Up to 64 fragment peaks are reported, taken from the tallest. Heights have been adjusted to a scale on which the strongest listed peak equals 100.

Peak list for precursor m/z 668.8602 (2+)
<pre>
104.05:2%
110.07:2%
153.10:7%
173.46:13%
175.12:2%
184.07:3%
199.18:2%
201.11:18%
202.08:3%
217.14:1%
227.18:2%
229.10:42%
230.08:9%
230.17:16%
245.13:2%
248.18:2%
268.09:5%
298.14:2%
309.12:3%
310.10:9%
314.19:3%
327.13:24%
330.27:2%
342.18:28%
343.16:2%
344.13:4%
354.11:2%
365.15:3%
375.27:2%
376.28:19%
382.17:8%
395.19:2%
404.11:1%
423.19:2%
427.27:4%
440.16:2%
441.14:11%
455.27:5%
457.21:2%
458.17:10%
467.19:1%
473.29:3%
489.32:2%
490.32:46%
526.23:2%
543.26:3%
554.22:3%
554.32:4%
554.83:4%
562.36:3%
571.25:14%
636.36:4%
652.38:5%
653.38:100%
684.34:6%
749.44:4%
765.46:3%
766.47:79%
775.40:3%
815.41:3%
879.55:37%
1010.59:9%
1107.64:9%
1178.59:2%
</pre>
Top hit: NDPMLLYNK[TMT6plex] (very strong)
Mods: a TMT 6/10/11-plex tag on K9
Molecular formula: C57[13C]4H98N13[15N]O17S
Monoisotopic mass: 1335.7060 Da
Error: -0.1 ppm
Share of listed intensity explained: 86%
Bond coverage: 7 of 8
Source protein: Neprilysin (MME, P08473)
Position in protein: 294-302
Peak identities:
* 376.28 = y1 +K[TMT6plex]
* 490.32 = y2 +N
* 653.38 = y3 +Y
* 766.47 = y4 +L
* 879.55 = y5 +L
* 1010.59 = y6 +M
* 1107.64 = y7 +P
* 554.32 = y7++
* 230.08 = b2 +ND
* 327.13 = b3 +P
* 458.17 = b4 +M
* 571.25 = b5 +L
* 684.34 = b6 +L
* 473.29 = y2-NH3
* 636.36 = y3-NH3
* 749.44 = y4-NH3
* 309.12 = b3-H2O
* 310.10 = b3-NH3
* 440.16 = b4-H2O
* 441.14 = b4-NH3
* 554.22 = b5-NH3
* 202.08 = a2
* 543.26 = a5
* 199.18 = int LL-CO
* 201.11 = int PM-CO
* 217.14 = int ML-CO
* 227.18 = int LL
* 229.10 = int PM
* 245.13 = int ML
* 342.18 = int PML
* 344.13 = int DPM
* 455.27 = int PMLL
* 457.21 = int DPML
* 104.05 = Imm-M
* 230.17 = intact tag
* 554.83 = y7++ M+1

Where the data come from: Taxon: Homo sapiens. Conditions of this sample: material: sperm from semen; clinical group: normal. The proteins had been digested by trypsin. Setup: Orbitrap Fusion, HCD.